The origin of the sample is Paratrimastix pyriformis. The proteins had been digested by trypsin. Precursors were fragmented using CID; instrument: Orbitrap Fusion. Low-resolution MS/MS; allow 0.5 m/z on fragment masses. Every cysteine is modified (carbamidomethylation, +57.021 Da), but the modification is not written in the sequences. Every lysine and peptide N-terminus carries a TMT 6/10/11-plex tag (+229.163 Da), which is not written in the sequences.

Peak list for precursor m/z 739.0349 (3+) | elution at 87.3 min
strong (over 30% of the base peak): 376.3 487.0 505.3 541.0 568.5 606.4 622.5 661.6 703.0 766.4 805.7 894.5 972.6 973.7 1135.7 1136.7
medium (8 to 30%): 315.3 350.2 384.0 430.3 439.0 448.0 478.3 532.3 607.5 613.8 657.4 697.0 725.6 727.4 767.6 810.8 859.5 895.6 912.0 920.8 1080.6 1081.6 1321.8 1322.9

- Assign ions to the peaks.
  - 376.3: y1
- 505.3: y2
- 606.4: y3
- 766.4: y4
- 384.0: y4(2+)
- 894.5: y5
- 448.0: y5(2+)
- 1080.6: y6
- 541.0: y6(2+)
- 622.5: y7(2+)
- 859.5: b7
- 430.3: b7(2+)
- 972.6: b8
- 487.0: b8(2+)
- 1135.7: b9
- 568.5: b9(2+)
- 661.6: b10(2+)
- 725.6: b11(2+)
- 805.7: b12(2+)
- 920.8: b14(2+)
- 727.4: b6-17 or y9-18(2+)
- 607.5: y3 isotope
- 767.6: y4 isotope
- 895.6: y5 isotope
- 973.7: b8 isotope
- 1081.6: y6 isotope
- 1136.7: b9 isotope

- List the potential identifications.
  GGGQNTDIYWQCTEK - 99%

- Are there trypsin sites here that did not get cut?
  There are none.